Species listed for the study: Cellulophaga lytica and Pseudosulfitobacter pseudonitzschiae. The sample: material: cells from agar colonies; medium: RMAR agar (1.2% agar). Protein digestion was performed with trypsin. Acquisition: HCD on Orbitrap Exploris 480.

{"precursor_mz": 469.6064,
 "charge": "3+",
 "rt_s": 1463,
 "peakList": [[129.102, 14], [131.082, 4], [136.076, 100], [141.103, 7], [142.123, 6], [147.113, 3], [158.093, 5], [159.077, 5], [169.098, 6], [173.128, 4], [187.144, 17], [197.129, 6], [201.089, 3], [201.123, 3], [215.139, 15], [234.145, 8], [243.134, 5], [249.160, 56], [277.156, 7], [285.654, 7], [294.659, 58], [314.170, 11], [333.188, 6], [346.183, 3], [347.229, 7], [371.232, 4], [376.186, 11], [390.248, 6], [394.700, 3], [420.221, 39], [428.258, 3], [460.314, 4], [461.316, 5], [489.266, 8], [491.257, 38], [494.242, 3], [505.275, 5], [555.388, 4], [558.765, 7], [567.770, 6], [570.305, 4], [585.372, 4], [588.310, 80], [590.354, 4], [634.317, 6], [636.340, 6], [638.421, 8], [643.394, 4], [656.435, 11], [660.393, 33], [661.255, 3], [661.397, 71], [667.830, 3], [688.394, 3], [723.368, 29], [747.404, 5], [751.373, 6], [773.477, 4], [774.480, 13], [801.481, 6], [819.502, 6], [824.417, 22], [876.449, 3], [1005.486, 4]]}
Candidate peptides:
#1 VKLTLTYPASTGR, very high, 99%
Elemental formula: C63H107N17O19; Calculated monoisotopic mass: 1405.7929 Da; Explained intensity: 51%; Protein match: Peroxidase (Celly_1157, F0RFN7); Taxon: Cellulophaga lytica; Stretches of unproven order: V1-L5, T11-R13
Labelled peaks: 136.076 is imm Y, 588.310 is y6, 294.659 is y6++, 420.221 is y4, 491.257 is y5, 187.144 is int. LT-CO, 215.139 is int. LT, 656.435 is b6, 638.421 is b6-H2O, 141.103 is int. PA-CO, 285.654 is y6-H2O++, 801.481 is b7-H2O, 169.098 is int. PA, 333.188 is y3, 819.502 is b7, 197.129 is int. LT-H2O, 751.373 is y7, 158.093 is y1-NH3, 159.077 is int. AS, 570.305 is y6-H2O, 131.082 is int. AS-CO, 555.388 is b5
Apparently also in the isolation window: YIAEIISK [z=2] - 147.113 is y1, 234.145 is y2, 277.156 is b2, 347.229 is y3, 460.314 is y4, 660.393 is y6, 773.477 is y7